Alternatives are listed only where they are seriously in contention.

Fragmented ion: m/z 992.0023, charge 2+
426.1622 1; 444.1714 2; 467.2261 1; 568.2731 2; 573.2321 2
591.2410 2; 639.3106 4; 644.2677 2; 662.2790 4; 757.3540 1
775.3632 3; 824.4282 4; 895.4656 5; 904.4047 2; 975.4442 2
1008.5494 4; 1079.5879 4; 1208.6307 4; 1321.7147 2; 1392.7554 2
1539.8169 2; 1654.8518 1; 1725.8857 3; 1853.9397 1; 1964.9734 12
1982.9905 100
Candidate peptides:
1. EQADFAIEALAK[+57.0215]ATYER, 45%
2. EQADFALEALAK[+57.0215]ATYER, 45%
Measured neutral mass: 1981.990 Da
Matched peaks (first sequence):
426.1622 1 "b4-H2O"; 444.1714 2 "b4"; 467.2261 1 "y3"; 568.2731 2 "y4"; 573.2321 2 "b5-H2O"
591.2410 2 "b5"; 639.3106 4 "y5"; 644.2677 2 "b6-H2O"; 662.2790 4 "b6"; 757.3540 1 "b7-H2O"
775.3632 3 "b7"; 824.4282 4 "y6"; 895.4656 5 "y7"; 904.4047 2 "b8"; 975.4442 2 "b9"
1008.5494 4 "y8"; 1079.5879 4 "y9"; 1208.6307 4 "y10"; 1321.7147 2 "y11"; 1392.7554 2 "y12"
1539.8169 2 "y13"; 1654.8518 1 "y14"; 1725.8857 3 "y15"; 1853.9397 1 "y16"; 1964.9734 12 "?"
1982.9905 100 "precursor"

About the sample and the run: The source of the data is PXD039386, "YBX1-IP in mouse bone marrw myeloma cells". The sample was obtained from Mus musculus. Sample conditions: material: bone marrow myeloma cells; treatment: immunoprecipitation with anti-YBX1 antibody; extract: YBX1 immunoprecipitate, in-gel trypsin digest. Proteolytic enzyme: trypsin. Mass spectrometer Q Exactive HF, fragmentation CID.